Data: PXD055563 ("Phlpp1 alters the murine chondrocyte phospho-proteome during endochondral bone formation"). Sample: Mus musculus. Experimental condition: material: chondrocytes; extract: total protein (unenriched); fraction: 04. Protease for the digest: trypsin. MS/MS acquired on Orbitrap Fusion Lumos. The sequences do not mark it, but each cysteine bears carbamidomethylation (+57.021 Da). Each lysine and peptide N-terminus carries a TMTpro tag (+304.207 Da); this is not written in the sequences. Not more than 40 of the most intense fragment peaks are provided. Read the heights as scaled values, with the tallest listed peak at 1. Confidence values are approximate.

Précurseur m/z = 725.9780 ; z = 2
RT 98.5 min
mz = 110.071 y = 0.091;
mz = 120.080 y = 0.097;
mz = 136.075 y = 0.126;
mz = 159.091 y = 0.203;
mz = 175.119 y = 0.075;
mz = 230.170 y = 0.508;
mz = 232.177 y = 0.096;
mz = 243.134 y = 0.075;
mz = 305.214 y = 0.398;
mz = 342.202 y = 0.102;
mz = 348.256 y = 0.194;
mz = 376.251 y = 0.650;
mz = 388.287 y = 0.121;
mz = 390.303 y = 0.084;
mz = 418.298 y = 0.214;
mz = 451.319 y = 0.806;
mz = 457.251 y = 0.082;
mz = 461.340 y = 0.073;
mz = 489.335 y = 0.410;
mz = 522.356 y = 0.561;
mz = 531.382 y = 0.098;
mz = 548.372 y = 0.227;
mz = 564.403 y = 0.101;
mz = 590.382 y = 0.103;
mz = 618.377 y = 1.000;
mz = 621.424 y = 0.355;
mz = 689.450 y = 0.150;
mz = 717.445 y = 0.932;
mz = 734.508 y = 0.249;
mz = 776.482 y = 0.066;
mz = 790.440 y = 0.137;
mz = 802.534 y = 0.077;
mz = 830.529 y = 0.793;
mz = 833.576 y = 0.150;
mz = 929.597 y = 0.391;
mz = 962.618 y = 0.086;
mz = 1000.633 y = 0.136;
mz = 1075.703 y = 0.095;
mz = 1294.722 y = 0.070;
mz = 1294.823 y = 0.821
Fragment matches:
* 243.134 = internal LE
* 305.214 = tag ion
* 342.202 = internal LEV
* 348.256 = a1
* 376.251 = b1
* 451.319 = y1
* 461.340 = a2
* 489.335 = b2
* 522.356 = y2
* 590.382 = a3
* 618.377 = b3
* 621.424 = y3
* 689.450 = a4
* 717.445 = b4
* 734.508 = y4
* 802.534 = a5
* 830.529 = b5
* 833.576 = y5
* 929.597 = b6
* 962.618 = y6
* 1000.633 = b7
* 1075.703 = y7
Best candidate: ALEVLVAK (confident)
Elemental formula: C55[13C]14H121N11[15N]4O17
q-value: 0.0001
Taxon: Mus musculus
Precursor neutral mass: 1449.941 Da